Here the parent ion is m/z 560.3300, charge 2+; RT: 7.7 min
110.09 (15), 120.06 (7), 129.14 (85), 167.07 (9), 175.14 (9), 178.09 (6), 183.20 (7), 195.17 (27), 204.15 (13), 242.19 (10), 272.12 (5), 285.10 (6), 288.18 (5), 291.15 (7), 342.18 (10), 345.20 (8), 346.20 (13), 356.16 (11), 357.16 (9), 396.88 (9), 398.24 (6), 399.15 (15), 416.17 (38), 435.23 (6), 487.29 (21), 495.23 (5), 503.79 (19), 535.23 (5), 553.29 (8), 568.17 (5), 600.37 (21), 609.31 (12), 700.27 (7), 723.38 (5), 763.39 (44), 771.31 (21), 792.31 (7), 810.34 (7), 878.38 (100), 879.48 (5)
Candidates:
#1 LKDYLAQIR | almost certain, 99%
Modified residues: none
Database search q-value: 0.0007
Neutral mass: 1118.645 Da
Stretches of unproven order: none
Annotation:
110.09 15 n/a
120.06 7 n/a
129.14 85 n/a
167.07 9 n/a
175.14 9 y1
178.09 6 n/a
183.20 7 n/a
195.17 27 n/a
204.15 13 n/a
242.19 10 b2
272.12 5 n/a
285.10 6 n/a
288.18 5 y2
291.15 7 n/a
342.18 10 n/a
345.20 8 n/a
346.20 13 n/a
356.16 11 n/a
357.16 9 b3
396.88 9 n/a
398.24 6 y3-H2O
399.15 15 y3-NH3
416.17 38 y3
435.23 6 n/a
487.29 21 y4
495.23 5 n/a
503.79 19 y8 2+
535.23 5 n/a
553.29 8 n/a
568.17 5 n/a
600.37 21 y5
609.31 12 n/a
700.27 7 n/a
723.38 5 n/a
763.39 44 y6
771.31 21 n/a
792.31 7 n/a
810.34 7 n/a
878.38 100 y7
879.48 5 y7 M+1

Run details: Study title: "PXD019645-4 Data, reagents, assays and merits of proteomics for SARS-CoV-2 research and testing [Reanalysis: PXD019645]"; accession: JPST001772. Cell lysates digested, fractionated, analysed by LC-MS/MS on an Orbitrap Fusion Lumos. Protease for the digest: trypsin. The experiment used Orbitrap Fusion Lumos as its mass spectrometer. Expect fragment mass errors of up to 0.5 m/z.